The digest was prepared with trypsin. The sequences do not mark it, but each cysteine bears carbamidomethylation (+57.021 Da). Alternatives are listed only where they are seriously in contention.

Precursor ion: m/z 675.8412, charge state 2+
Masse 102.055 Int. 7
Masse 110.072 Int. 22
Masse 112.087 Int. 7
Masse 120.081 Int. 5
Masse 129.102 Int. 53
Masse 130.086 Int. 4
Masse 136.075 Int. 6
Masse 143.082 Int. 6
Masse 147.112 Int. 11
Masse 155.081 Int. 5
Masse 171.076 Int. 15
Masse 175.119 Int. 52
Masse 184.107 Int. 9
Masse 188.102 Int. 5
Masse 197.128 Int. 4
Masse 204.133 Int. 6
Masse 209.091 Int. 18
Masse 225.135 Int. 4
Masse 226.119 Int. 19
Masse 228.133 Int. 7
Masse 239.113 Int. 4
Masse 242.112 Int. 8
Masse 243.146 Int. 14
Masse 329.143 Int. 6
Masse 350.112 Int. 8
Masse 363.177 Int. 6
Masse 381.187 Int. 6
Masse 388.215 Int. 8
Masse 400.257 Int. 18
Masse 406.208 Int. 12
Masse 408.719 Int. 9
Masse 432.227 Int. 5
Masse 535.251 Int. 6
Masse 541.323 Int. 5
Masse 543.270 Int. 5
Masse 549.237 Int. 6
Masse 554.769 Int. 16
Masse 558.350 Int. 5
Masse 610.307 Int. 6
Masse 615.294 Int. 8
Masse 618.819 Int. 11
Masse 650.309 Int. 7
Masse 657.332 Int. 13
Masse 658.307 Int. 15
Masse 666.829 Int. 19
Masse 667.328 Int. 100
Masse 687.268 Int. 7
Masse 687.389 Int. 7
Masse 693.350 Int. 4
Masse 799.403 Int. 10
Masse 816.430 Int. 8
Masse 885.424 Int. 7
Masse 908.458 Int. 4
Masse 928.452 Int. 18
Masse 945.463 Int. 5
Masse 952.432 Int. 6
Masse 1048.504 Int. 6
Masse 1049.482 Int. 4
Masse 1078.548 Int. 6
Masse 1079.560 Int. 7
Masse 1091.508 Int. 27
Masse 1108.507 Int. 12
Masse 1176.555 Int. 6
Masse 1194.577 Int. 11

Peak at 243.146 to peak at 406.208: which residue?
The gap comes to 163.062. The residue that fits is tyrosine (Y), residue mass 163.063.

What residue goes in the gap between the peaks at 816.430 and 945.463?
Peak-to-peak difference 129.033; matches glutamate (E), residue mass 129.043.

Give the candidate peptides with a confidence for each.
NKYEEEINRR 0.99

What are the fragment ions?
Imm-E 102.06; Imm-R-NH3 112.09; Imm-Y 136.08; y1 175.12; b2-H2O 225.14; b2-NH3 226.12; internal-IN 228.13; b2 243.15; b3 406.21; y6++ 408.72; b4 535.25; y4-NH3 541.32; y8++ 554.77; y4 558.35; y9-NH3++ 610.31; y9++ 618.82; parent-H2O++ 666.83; parent-NH3++ 667.33; y5 687.39; y6-NH3 799.40; y6 816.43; y7-NH3 928.45; y7 945.46; y8-NH3 1091.51; b9 1176.56

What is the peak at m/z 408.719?
The annotation at m/z 408.719 is y6++, which stands for the last 6 residues (EEINRR), charge 2+.

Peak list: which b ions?
b2, b3, b4 and b9.